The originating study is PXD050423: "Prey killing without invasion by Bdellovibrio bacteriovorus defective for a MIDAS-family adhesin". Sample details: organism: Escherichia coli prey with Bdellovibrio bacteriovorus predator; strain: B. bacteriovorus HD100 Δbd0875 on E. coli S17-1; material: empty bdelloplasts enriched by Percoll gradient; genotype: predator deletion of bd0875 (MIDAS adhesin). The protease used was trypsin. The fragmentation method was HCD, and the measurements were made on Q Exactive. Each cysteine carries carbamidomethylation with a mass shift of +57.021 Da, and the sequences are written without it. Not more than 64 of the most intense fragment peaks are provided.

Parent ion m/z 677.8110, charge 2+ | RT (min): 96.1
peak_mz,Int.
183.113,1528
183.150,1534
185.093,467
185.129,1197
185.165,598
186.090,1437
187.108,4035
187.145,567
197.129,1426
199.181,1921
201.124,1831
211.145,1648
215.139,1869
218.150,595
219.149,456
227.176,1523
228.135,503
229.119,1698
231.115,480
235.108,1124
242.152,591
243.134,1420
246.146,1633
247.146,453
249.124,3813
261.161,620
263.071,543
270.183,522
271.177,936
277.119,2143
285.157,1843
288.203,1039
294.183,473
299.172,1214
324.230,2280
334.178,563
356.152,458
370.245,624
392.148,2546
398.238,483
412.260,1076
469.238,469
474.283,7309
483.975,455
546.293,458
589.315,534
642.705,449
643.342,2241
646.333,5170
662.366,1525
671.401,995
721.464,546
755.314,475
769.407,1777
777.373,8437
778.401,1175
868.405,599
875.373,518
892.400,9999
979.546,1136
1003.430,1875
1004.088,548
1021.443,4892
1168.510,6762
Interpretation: SVFEDMGDWLR [99%]
Monoisotopic mass: 1353.6023 Da | Mass error: +3.8 ppm | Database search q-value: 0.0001 | Stretches of unproven order: S1-V2, L10-R11
Peak identities: 288.203 y2, 474.283 y3, 589.315 y4, 646.333 y5, 777.373 y6, 892.400 y7, 1021.443 y8, 1168.510 y9, 187.108 b2, 334.178 b3, 271.177 y2-NH3, 875.373 y7-NH3, 1003.430 y8-H2O, 219.149 internal VF-CO, 247.146 internal VF, 249.124 internal FE-CO, 277.119 internal FE, 392.148 internal FED